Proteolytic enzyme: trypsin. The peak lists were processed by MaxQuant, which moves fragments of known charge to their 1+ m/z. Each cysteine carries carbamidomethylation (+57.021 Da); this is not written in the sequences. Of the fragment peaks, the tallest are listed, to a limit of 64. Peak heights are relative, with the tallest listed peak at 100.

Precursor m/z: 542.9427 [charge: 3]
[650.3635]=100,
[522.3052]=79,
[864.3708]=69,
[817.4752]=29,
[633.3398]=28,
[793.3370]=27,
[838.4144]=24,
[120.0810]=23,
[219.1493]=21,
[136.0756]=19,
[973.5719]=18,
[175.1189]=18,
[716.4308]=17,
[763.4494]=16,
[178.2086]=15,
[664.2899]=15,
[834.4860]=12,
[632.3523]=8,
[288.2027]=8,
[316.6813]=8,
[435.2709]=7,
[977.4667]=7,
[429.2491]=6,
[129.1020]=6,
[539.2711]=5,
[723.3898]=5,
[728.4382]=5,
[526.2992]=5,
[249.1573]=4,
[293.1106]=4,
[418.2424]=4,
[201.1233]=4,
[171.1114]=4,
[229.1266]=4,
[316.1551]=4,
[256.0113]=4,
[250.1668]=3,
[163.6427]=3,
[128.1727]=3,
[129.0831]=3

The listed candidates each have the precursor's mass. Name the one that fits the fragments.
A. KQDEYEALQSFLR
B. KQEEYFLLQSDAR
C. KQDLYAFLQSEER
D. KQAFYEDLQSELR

The answer is A.

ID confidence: 99%
What each peak is: 120.0810 (b2-H2O 2+), 129.0831 (b2 2+), 136.0756 (imm. Y), 175.1189 (y1), 288.2027 (y2), 293.1106 (int EY), 316.6813 (y5-H2O 2+), 418.2424 (y3-NH3), 435.2709 (y3), 522.3052 (y4), 632.3523 (y5-H2O), 633.3398 (y5-NH3), 650.3635 (y5), 664.2899 (b5), 763.4494 (y6), 793.3370 (b6), 834.4860 (y7), 864.3708 (b7), 977.4667 (b8)